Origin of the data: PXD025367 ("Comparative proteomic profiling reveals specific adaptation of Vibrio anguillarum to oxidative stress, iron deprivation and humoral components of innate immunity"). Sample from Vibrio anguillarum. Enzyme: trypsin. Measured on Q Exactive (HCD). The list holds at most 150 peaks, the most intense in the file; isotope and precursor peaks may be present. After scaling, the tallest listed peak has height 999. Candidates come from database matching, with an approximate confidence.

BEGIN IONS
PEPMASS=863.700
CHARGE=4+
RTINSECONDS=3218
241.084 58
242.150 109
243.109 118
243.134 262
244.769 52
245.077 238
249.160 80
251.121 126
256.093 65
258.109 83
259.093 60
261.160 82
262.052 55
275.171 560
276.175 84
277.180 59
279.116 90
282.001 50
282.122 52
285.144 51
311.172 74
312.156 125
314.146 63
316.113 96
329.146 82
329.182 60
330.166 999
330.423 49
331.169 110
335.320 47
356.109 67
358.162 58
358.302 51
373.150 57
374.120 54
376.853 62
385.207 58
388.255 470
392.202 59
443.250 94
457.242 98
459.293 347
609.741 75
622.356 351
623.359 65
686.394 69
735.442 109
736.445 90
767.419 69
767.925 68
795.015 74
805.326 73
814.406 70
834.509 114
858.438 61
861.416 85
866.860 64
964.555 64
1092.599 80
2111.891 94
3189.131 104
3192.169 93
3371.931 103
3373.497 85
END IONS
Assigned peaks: 275.171 -> y3 +GAK, 388.255 -> y4 +L, 459.293 -> y5 +A, 622.356 -> y6 +Y, 735.442 -> y7 +L, 834.509 -> y8 +V, 1092.599 -> y10 +EE, 767.419 -> y14 2+, 330.166 -> b3 +SEL, 443.250 -> b4 +L, 312.156 -> b3-H2O, 241.084 -> internal EE-H2O, 242.150 -> internal ALG, 243.109 -> internal QN, 243.134 -> internal EL, 245.077 -> internal ED, 251.121 -> internal MF-CO, 258.109 -> internal QE, 259.093 -> internal EE, 261.160 -> internal FL, 279.116 -> internal MF, 311.172 -> internal EAK-H2O, 314.146 -> internal AQN, 316.113 -> internal DEA, 329.146 -> internal QEA, 329.182 -> internal EAK, 356.109 -> internal EDE-H2O, 358.162 -> internal LED, 374.120 -> internal EDE, 385.207 -> internal EALA, 392.202 -> internal MFL, 457.242 -> internal EAKQ, 276.175 -> y3 iso1, 331.169 -> b3 iso1, 623.359 -> y6 iso1, 736.445 -> y7 iso1, 767.925 -> y14 2+ iso1
Suggested sequence: SELLEDEAKQEALAMFLAQNKEEVLYALGAK
Assignment confidence: probable, 90%
Also possible: none
Modified residues: none
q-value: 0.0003
Organism: Vibrio anguillarum
Order taken from the database: S1-L3, E5-L17, A18-K21, G29-K31